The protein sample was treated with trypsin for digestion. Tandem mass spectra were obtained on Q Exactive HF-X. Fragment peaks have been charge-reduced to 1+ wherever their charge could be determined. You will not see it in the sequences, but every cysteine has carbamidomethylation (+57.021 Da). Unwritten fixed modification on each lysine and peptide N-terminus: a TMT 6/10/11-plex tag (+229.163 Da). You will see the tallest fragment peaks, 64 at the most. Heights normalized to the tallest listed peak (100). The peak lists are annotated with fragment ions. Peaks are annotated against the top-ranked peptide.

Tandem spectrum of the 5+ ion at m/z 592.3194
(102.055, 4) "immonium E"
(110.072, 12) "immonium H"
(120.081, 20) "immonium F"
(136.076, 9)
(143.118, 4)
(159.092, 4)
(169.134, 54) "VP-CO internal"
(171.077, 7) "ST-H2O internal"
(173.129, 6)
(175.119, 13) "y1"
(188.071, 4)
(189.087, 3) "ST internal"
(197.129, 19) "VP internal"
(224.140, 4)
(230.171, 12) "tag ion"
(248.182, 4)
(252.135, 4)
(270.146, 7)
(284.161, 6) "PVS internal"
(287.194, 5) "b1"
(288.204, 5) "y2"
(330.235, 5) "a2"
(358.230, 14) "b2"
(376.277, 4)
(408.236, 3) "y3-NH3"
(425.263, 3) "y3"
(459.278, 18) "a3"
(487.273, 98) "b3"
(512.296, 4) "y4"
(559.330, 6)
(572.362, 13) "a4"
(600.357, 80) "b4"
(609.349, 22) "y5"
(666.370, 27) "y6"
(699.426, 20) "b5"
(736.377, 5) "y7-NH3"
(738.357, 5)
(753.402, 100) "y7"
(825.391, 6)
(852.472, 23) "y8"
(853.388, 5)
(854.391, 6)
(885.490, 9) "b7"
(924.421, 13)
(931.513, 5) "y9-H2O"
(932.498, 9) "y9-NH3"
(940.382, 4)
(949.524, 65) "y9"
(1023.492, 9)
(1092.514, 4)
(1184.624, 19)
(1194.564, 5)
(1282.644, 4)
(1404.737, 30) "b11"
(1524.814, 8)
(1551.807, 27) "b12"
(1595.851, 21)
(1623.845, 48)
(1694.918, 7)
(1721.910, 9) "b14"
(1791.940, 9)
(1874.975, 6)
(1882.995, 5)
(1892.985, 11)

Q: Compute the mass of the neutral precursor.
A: The value is 2956.561 Da, the product of (m/z − 1.00728) and 5.

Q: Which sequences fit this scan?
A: {"GAEIVADTFRDFAVSTVPVSGPSHLR": "99%"}

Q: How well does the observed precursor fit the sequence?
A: From the calculated m/z, 592.3195, an error of -0.1 ppm follows.

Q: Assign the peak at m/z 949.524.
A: The m/z 949.524 peak is y9, meaning the last 9 residues (PVSGPSHLR), charge 1+.